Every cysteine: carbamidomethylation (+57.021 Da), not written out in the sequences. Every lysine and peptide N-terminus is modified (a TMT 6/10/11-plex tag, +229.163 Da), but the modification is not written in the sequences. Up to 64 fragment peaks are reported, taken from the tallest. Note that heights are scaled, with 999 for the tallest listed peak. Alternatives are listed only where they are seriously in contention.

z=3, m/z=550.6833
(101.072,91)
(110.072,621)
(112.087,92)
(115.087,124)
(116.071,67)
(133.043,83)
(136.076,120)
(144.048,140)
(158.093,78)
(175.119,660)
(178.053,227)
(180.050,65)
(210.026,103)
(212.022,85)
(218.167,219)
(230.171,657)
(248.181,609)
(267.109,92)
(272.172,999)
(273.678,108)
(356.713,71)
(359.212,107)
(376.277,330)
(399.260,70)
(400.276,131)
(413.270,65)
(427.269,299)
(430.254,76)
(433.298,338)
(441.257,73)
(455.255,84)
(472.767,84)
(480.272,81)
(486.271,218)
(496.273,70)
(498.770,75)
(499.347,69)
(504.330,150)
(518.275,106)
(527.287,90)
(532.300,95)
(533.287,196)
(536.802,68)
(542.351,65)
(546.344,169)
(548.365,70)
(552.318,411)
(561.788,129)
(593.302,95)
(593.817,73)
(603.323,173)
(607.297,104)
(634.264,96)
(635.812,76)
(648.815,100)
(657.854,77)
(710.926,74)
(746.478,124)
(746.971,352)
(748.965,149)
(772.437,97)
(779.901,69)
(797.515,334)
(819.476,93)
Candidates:
#1 EHKPGPIGK: near certain
Modifications: only the fixed ones
Chemical formula: C67[13C]12H131N16[15N]3O18
Explained intensity: 25%
Backbone bonds with an ion: 5 of 8
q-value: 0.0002
Peak identities: H immonium 110.072; cleaved tag 230.171; b1 359.212; y1 376.277; y6++ 399.260; b3++ 427.269; y2 433.298; b2 496.273; y6 797.515

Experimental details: This one is from Rattus norvegicus. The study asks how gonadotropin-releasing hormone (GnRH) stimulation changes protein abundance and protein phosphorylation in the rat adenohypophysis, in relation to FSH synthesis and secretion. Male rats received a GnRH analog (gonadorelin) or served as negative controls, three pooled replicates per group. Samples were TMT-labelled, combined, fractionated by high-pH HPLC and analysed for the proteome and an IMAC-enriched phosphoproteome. The sample: material: adenohypophysis; multiplexed conditions: negative control and GnRH (gonadorelin) treated. The proteins had been digested by trypsin. Acquisition details: instrument Q Exactive HF, fragmentation HCD.